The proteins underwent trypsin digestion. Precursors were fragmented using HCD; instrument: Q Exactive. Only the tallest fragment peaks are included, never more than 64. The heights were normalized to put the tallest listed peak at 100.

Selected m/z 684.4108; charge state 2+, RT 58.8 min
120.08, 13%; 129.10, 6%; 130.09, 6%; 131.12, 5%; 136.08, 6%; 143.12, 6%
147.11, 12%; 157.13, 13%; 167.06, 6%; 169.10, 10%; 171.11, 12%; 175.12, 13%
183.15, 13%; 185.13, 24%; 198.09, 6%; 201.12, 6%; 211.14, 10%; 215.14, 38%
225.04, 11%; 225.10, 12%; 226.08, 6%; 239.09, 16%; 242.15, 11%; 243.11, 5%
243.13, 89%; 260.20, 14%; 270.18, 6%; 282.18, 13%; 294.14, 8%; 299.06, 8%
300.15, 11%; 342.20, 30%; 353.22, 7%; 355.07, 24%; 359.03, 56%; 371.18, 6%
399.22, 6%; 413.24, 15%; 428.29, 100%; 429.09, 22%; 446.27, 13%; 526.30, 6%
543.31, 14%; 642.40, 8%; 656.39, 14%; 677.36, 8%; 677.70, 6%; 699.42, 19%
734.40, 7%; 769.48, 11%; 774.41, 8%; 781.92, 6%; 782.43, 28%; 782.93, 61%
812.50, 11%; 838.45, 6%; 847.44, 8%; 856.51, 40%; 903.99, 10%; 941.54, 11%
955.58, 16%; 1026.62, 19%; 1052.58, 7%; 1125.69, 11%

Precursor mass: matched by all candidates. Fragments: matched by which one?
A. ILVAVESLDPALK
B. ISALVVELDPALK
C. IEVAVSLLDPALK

C, sequence IEVAVSLLDPALK. b and y ions matched: 5 for A, 6 for B and 13 for C.

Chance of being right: 0.99
Peak annotations: 129.10 -> y1-H2O; 130.09 -> y1-NH3; 143.12 -> internal VA-CO; 147.11 -> y1; 157.13 -> internal AL-CO; 169.10 -> internal PA; 171.11 -> internal VA; 185.13 -> internal AL; 201.12 -> internal SL; 215.14 -> a2; 243.13 -> b2; 260.20 -> y2; 270.18 -> internal VAV; 282.18 -> internal PAL; 300.15 -> internal EVA; 342.20 -> b3; 399.22 -> internal EVAV; 413.24 -> b4; 428.29 -> y4; 543.31 -> y5; 656.39 -> y6; 769.48 -> y7; 856.51 -> y8; 955.58 -> y9; 1026.62 -> y10; 1125.69 -> y11